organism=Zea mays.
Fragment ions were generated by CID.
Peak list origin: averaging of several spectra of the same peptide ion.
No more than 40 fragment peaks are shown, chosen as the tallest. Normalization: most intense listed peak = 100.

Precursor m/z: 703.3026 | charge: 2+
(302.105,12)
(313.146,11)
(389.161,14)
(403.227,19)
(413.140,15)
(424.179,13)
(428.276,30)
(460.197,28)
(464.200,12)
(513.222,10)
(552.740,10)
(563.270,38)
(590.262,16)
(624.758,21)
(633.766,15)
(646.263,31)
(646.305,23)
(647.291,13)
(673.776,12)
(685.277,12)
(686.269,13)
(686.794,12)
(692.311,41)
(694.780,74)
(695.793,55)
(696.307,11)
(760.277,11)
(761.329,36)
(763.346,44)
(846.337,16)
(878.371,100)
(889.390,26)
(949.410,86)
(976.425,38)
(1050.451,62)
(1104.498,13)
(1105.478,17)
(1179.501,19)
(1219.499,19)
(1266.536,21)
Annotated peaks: 403.227 [y5], 646.305 [y8 +GDA], 761.329 [y9 +D], 889.390 [y10 +Q], 976.425 [y11 +S], 552.740 [y12++ +Q], 1219.499 [y13 +D], 302.105 [b2 +WD], 760.277 [b6], 413.140 [b3-NH3], 694.780 [prec-NH3++]
Match: WDQSQDGDAGAGAK
How sure: 0.99
Elemental formula: C57H84N18O24
Monoisotopic mass: 1404.5906 Da
Matched intensity: 26%
Cleavages seen: 7 of 13
Residues whose order the peaks leave open: G7-A9, G10-K14